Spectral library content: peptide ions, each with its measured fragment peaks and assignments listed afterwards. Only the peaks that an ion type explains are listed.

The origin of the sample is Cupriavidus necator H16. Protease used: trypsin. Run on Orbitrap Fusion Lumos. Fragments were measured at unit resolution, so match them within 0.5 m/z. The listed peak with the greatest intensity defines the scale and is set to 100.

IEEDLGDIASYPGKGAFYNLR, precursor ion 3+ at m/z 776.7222
215.07 ... 77.9 = a2
243.06 ... 63.0 = b2
487.12 ... 33.5 = b4
561.77 ... 44.7 = y10++
680.77 ... 15.1 = b13++
722.21 ... 35.5 = y13++
778.82 ... 34.4 = y14++
783.20 ... 10.9 = y6
836.29 ... 14.0 = y15++
840.34 ... 22.7 = y7
841.46 ... 12.4 = y7 iso1
864.81 ... 65.2 = y16++
921.88 ... 42.9 = y17++
1043.80 ... 43.8 = y19++
1107.87 ... 31.0 = y20++
1122.43 ... 100.0 = y10
1123.55 ... 56.9 = y10 iso1
1285.47 ... 28.3 = b12-H2O or y11
1372.58 ... 44.2 = y12
Probability correct: 99%